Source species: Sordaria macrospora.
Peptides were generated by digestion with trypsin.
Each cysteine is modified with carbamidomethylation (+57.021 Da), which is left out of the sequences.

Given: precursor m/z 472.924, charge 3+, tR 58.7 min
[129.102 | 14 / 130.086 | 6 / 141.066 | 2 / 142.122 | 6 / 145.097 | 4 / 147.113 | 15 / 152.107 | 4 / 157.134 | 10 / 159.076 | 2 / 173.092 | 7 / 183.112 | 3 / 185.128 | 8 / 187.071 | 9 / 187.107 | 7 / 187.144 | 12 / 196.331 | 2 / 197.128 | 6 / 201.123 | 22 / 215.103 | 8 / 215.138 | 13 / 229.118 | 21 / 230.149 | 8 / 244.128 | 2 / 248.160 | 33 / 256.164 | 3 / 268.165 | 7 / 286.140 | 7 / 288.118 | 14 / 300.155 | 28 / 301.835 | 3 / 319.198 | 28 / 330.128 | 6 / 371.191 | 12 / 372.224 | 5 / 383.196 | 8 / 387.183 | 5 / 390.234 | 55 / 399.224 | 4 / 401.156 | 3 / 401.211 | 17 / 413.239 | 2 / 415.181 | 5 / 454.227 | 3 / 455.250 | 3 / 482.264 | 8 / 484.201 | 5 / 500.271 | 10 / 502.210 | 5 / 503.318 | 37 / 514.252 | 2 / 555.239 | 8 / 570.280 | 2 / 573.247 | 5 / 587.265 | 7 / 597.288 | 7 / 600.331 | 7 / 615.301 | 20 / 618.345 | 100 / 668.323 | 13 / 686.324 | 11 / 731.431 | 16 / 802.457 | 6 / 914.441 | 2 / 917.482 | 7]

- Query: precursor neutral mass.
  Computed: 1415.750 Da. Method: (m/z − 1.00728) × 3.

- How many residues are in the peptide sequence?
  It has 14 residues.

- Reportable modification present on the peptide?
  None to report.

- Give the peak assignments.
  - 147.113: y1
- 248.160: y2
- 319.198: y3
- 390.234: y4
- 503.318: y5
- 618.345: y6
- 731.431: y7
- 802.457: y8
- 917.482: y9
- 215.138: b2
- 500.271: b5
- 615.301: b6
- 914.441: b9
- 129.102: y1-H2O
- 130.086: y1-NH3
- 230.149: y2-H2O
- 372.224: y4-H2O
- 187.107: y4-NH3^2
- 600.331: y6-H2O
- 197.128: b2-H2O
- 268.165: b3-H2O
- 383.196: b4-H2O
- 482.264: b5-H2O
- 597.288: b6-H2O
- 668.323: b7-H2O
- 187.144: a2
- 145.097: internal-TA-CO
- 157.134: internal-AL-CO
- 159.076: internal-AD-CO
- 173.092: internal-TA
- 185.128: internal-AL
- 187.071: internal-AD
- 201.123: internal-LD-CO
- 215.103: internal-DV
- 229.118: internal-LD
- 244.128: internal-AAT
- 256.164: internal-IAA
- 286.140: internal-ADV
- 288.118: internal-TAD
- 300.155: internal-DAL
- 330.128: internal-DVD
- 371.191: internal-DIAA
- 399.224: internal-VDAL
- 413.239: internal-ALDI
- 415.181: internal-DALD

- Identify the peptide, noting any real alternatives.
  - LTADVDALDIAATK, 99%

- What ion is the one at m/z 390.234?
  Peak at m/z 390.234, assigned y4: the last 4 residues (AATK), charge 1+.

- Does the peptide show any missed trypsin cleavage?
  None present.

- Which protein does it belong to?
  Large ribosomal subunit protein uL23 N-terminal domain-containing protein (SMACR_07091, A0A8S8ZJ41), residues 139 to 152.

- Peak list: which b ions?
  b2, b5, b6 and b9.